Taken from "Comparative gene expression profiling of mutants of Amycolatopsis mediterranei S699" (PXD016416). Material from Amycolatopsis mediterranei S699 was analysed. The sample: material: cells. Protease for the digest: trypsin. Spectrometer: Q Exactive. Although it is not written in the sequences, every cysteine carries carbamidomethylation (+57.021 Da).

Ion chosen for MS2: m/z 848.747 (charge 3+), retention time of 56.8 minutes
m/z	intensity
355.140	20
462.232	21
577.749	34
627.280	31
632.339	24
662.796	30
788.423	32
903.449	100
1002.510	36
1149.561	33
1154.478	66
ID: HSIVDATDEDAVAAFVDGVVAETGR (0.90)
PTMs: none
Explained intensity: 88%
Backbone bonds with an ion: 8 of 24
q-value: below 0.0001
Protein match: Short-chain dehydrogenase (RAM_40385, A0A9R0UD32)
Neutral mass: 2543.219 Da
Order not shown by the fragments: H1-A11, A14-F15, G18-V19, V20-A21, E22-R25
Ions assigned:
y4 462.232
y6 +VA 632.339
y8 +GV 788.423
y9 +D 903.449
y10 +V 1002.510
b11 1154.478
b11++ 577.749
b12++ +V 627.280
b13++ +A 662.796